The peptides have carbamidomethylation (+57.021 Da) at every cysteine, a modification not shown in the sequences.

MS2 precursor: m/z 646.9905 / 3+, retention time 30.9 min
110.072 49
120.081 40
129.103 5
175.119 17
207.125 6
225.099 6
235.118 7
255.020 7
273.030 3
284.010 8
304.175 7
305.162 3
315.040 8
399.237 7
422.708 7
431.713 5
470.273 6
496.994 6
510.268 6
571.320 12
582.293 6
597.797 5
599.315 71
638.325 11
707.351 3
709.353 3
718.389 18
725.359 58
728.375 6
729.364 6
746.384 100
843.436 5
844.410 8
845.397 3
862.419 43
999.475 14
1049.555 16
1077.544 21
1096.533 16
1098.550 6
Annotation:
175.12	y1 +R
510.27	y4 +STF
638.33	y5 +Q
725.36	y6 +S
862.42	y7 +H
431.71	y7++
999.48	y8 +H
1096.53	y9 +P
399.24	b3 +RLE
470.27	b4 +A
599.32	b5 +E
746.38	b6 +F
843.44	b7 +P
1077.54	b9 +PH
304.18	y2-H2O
305.16	y2-NH3
707.35	y6-H2O
844.41	y7-H2O
845.40	y7-NH3
422.71	y7-H2O++
582.29	b5-NH3
728.38	b6-H2O
729.36	b6-NH3
571.32	a5
718.39	a6
1049.56	a9
207.13	internal-PH-CO
225.10	internal-HS
235.12	internal-PH
110.07	H immonium
120.08	F immonium
ID: RLEAEFPPHHSQSTFR (99%)
Modified residues: none; Calculated monoisotopic mass: 1937.9496 Da; Precursor mass error: +0.0 ppm; Matched intensity: 92%; Bonds covered: 11 of 15; Source protein: Activated CDC42 kinase 1 (TNK2, Q07912); Location: 84-99; Protein's organism: Homo sapiens; Neutral mass: 1937.950 Da

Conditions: This sample is of Homo sapiens origin. Digestion protease: trypsin. Fragmentation technique: HCD.